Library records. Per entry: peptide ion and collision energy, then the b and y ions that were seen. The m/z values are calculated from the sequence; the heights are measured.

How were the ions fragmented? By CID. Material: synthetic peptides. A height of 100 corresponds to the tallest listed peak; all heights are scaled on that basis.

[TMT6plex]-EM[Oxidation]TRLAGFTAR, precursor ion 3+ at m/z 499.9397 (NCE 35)
382.202 33 b4(2+)
446.262 67 y8(2+)
551.294 67 y5
622.331 67 y6
626.831 67 b9(2+)
662.350 100 b10(2+)
735.415 67 y7

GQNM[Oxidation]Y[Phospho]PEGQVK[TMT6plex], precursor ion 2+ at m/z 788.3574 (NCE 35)
376.276 29 y1
443.763 1 y6(2+)
447.166 4 b4
475.344 18 y2
565.278 3 y7(2+)
603.403 5 y3
638.796 10 y8(2+)
660.424 18 y4
690.195 34 b5
695.817 50 y9(2+)
759.847 3 y10(2+)
886.520 100 y6
916.291 6 b7
973.312 2 b8
1101.371 6 b9
1129.549 13 y7
1200.439 12 b10
1276.585 4 y8

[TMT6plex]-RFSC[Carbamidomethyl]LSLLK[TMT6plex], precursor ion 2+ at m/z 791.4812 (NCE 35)
345.242 4 y4(2+)
376.276 100 y1
386.271 27 b1
447.247 1 b5(2+)
481.799 2 y6(2+)
489.360 43 y2
490.763 9 b6(2+)
533.340 8 b2
547.305 11 b7(2+)
598.849 2 y8(2+)
602.444 23 y3
603.847 19 b8(2+)
620.372 5 b3
689.476 47 y4
780.402 4 b4
802.560 17 y5
893.486 12 b5
962.591 16 y6
980.518 14 b6
1049.623 25 y7
1093.603 30 b7
1196.691 71 y8
1206.687 78 b8